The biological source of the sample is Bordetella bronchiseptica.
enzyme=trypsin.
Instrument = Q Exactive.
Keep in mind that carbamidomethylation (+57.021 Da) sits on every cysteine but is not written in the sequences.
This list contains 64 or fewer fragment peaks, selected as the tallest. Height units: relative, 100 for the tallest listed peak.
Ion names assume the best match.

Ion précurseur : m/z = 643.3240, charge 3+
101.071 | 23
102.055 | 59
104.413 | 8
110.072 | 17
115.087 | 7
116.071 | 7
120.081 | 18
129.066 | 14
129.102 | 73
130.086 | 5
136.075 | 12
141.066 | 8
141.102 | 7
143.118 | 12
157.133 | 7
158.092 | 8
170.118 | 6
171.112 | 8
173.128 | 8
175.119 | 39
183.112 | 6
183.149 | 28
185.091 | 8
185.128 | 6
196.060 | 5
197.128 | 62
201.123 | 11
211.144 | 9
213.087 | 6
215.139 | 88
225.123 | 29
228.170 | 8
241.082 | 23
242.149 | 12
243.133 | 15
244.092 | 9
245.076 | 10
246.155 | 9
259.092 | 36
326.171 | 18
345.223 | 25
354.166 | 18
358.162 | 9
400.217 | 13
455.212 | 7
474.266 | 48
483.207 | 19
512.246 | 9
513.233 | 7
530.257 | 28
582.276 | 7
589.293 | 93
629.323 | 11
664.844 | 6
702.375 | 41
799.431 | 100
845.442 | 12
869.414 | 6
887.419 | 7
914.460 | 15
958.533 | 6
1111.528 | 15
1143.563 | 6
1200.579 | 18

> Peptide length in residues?
A total of 17 residues.

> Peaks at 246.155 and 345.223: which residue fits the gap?
Spacing 99.068 -> valine (V), residue mass 99.068.

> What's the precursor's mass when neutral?
The m/z less the proton mass (1.00728), all multiplied by 3, is 1926.950 Da.

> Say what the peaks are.
175.119 [y1 +R] | 246.155 [y2 +A] | 345.223 [y3 +V] | 474.266 [y4 +E] | 589.293 [y5 +D] | 702.375 [y6 +L] | 799.431 [y7 +P] | 400.217 [y7^2+] | 914.460 [y8 +D] | 1143.563 [y10 +TQ] | 1200.579 [y11 +G] | 664.844 [y12^2+ +K] | 243.133 [b2 +EL] | 158.092 [y1-NH3] | 225.123 [b2-H2O] | 354.166 [b3-H2O] | 483.207 [b4-H2O] | 582.276 [b5-H2O] | 869.414 [b8-NH3] | 1111.528 [b10-H2O] | 102.055 [a1] | 215.139 [a2] | 143.118 [int VA-CO] | 171.112 [int VA] | 183.149 [int PL-CO] | 185.091 [int DP-CO] | 211.144 [int PL] | 213.087 [int DP] | 228.170 [int VK] | 241.082 [int EE-H2O] | 244.092 [int QD] | 245.076 [int DE] | 259.092 [int EE] | 326.171 [int DPL] | 358.162 [int EEV] | 455.212 [int PLDE] | 101.071 [immonium Q]

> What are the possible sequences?
ELEEVKGTQDPLDEVAR, 99%